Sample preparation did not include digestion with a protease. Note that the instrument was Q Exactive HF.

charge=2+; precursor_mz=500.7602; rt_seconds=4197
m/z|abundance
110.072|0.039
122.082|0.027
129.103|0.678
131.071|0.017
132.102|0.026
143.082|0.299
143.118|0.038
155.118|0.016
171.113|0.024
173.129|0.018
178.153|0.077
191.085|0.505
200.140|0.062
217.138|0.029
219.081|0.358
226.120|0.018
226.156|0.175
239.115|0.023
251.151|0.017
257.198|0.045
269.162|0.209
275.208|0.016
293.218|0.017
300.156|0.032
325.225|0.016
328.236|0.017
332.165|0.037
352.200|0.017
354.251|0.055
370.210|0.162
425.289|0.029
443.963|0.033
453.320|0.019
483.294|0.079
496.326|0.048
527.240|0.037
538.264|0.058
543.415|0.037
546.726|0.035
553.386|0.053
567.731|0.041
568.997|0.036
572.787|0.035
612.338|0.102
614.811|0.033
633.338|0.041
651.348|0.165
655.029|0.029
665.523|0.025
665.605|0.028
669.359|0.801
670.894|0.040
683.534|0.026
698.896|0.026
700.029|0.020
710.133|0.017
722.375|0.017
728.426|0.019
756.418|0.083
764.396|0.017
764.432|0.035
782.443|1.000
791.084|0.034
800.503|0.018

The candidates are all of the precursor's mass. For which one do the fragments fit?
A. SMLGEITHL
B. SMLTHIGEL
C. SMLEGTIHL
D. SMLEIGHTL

SMLGEITHL, candidate A.

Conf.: 99%
Peaks accounted for:
y1: 132.10
y2: 269.16
y3: 370.21
y4: 483.29
y5: 612.34
y6: 669.36
y7: 782.44
b2: 219.08
b3: 332.17
y2-H2O: 251.15
y3-H2O: 352.20
y6-H2O: 651.35
y7-H2O: 764.43
a2: 191.09
internal-LG-CO: 143.12
internal-LG: 171.11
internal-TH: 239.12
internal-LGE: 300.16
immonium H: 110.07